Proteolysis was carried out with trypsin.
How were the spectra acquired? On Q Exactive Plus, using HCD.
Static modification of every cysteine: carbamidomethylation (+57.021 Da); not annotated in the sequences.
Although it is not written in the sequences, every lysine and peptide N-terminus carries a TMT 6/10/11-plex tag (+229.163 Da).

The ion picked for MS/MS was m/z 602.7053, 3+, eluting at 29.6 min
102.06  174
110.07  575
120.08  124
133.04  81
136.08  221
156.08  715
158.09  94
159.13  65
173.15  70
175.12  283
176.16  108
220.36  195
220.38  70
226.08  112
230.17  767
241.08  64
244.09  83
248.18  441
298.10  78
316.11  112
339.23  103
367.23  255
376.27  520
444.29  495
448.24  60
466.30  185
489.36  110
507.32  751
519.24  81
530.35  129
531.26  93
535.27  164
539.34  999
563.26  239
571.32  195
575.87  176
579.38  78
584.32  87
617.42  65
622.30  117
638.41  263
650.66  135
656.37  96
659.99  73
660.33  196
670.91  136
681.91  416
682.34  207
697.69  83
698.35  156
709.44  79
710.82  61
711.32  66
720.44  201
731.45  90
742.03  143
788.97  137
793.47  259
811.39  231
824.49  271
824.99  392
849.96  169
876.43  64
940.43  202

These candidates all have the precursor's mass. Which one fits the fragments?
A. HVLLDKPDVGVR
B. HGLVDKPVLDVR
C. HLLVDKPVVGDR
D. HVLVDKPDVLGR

Choose D, HVLVDKPDVLGR.

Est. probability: 99%
Marked peaks: Imm-H at 110.07, y1-NH3+ at 158.09, y1+ at 175.12, cleaved tag at 230.17, a1+ at 339.23, b1+ at 367.23, y4+ at 444.29, b2+ at 466.30, y7++ at 507.32, b6++ at 575.87, b3+ at 579.38, y6+ at 656.37, y10++ at 670.91, b8++ at 681.91, y11++ at 720.44, b9++ at 731.45, b5+ at 793.47